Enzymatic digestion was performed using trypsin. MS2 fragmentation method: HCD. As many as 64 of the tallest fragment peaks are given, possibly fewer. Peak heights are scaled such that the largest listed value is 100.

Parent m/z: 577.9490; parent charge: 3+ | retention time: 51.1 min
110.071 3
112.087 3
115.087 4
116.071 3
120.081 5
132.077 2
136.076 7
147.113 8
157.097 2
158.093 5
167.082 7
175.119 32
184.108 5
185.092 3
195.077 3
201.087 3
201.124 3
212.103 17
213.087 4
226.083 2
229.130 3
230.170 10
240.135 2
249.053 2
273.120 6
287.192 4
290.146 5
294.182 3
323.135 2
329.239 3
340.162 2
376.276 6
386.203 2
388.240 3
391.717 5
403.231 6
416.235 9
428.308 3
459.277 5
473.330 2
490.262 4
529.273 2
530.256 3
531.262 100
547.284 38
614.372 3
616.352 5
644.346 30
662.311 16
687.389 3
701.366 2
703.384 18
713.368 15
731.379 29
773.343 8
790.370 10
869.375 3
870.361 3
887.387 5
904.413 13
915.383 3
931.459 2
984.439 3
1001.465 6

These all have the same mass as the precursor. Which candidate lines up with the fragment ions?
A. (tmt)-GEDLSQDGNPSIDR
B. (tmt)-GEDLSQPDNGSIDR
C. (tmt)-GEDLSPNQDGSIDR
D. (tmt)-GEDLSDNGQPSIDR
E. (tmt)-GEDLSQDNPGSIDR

(C)

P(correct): 99%
Identified fragments:
  112.087 R-NH3 immonium
  157.097 int(SP-CO)
  158.093 y1-NH3
  167.082 int(SP-H2O)
  175.119 y1
  184.108 int(PN-CO)
  185.092 int(SP)
  201.124 int(LS)
  212.103 int(PN)
  230.170 cleaved tag
  273.120 y2-NH3
  287.192 b1
  290.146 y2
  340.162 int(PNQ)
  386.203 y3-NH3
  388.240 a2
  403.231 y3
  416.235 b2
  490.262 y4
  529.273 y5-H2O
  530.256 y5-NH3
  531.262 b3
  547.284 y5
  616.352 a4
  644.346 b4
  662.311 y6
  703.384 a5
  713.368 b5-H2O
  731.379 b5
  773.343 y7-NH3
  790.370 y7
  887.387 y8-NH3
  904.413 y8
  984.439 y9-NH3
  1001.465 y9